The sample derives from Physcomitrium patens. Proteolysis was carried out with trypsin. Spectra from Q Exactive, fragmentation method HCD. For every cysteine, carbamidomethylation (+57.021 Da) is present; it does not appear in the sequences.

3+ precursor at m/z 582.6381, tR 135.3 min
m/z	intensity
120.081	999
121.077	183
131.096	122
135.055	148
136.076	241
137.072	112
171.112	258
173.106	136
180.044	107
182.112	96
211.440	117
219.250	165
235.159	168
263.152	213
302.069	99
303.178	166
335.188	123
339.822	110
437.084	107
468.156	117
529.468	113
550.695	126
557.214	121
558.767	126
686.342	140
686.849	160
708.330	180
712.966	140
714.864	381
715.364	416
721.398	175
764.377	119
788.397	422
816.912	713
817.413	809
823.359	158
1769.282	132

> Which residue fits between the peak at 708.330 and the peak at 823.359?
For a gap of 115.029, the match is aspartate (D), with residue mass 115.027.

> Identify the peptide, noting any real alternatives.
LGFGVRPPVDEFEQR - very strong, 99%

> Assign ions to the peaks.
imm. F at 120.081, y14++ isotope at 817.413, y14++ at 816.912, y13++ at 788.397, y12++ isotope at 715.364, y12++ at 714.864, b2 at 171.112, y5 at 708.330, y2 at 303.178, y11++ isotope at 686.849, y6 at 823.359, y11++ at 686.342, y9++ at 558.767